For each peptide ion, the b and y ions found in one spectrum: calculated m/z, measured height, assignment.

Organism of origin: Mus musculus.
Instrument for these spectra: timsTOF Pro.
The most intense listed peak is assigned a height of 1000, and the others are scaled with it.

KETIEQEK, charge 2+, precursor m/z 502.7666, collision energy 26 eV
[359.193:573] <b3>
[404.214:109] <y3>
[472.277:295] <b4>
[533.257:486] <y4>
[601.319:218] <b5>
[646.341:291] <y5>
[729.378:400] <b6>
[747.388:1000] <y6>
[858.420:177] <b7>
[876.431:514] <y7>

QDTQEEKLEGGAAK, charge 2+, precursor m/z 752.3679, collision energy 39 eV
[345.140:165] <b3>
[346.208:1000] <y4>
[403.230:454] <y5>
[473.199:732] <b4>
[532.273:773] <y6>
[602.242:134] <b5>
[645.357:93] <y7>
[731.284:454] <b6>
[773.452:701] <y8>
[902.494:587] <y9>
[1031.537:917] <y10>

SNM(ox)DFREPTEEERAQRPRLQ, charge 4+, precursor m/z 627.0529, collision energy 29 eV
[434.759:707] <y7^2>
[464.145:361] <b4>
[513.314:571] <y4>
[547.732:692] <b9^2>
[577.331:173] <y9^2>
[676.775:459] <b11^2>
[756.898:338] <y12^2>
[805.424:466] <y13^2>
[896.357:1000] <b7>

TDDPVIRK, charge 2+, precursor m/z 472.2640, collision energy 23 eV
[332.109:958] <b3>
[416.298:817] <y3>
[515.366:465] <y4>
[612.419:916] <y5>
[727.446:620] <y6>
[797.415:620] <b7>
[842.473:1000] <y7>

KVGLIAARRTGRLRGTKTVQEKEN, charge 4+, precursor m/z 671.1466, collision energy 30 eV
[390.198:575] <y3>
[519.241:492] <y4>
[696.949:1000] <b13^2>
[746.368:592] <y6>
[847.416:467] <y7>

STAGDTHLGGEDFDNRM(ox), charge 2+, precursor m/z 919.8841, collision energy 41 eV
[322.154:60] <y2>
[436.197:338] <y3>
[533.220:503] <b6>
[670.279:285] <b7>
[783.363:503] <b8>
[813.320:126] <y6>
[840.385:1000] <b9>
[897.406:371] <b10>
[999.384:318] <y8>
[1026.449:292] <b11>

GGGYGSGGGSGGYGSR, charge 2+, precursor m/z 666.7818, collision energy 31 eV
[319.172:256] <y3>
[335.135:430] <b4>
[392.156:407] <b5>
[479.188:558] <b6>
[482.236:244] <y4>
[536.210:651] <b7>
[539.257:616] <y5>
[596.279:651] <y6>
[683.311:233] <y7>
[740.332:395] <y8>
[797.354:1000] <y9>
[851.328:686] <b12>
[854.375:744] <y10>
[941.407:465] <y11>
[998.429:395] <y12>
[1014.391:279] <b13>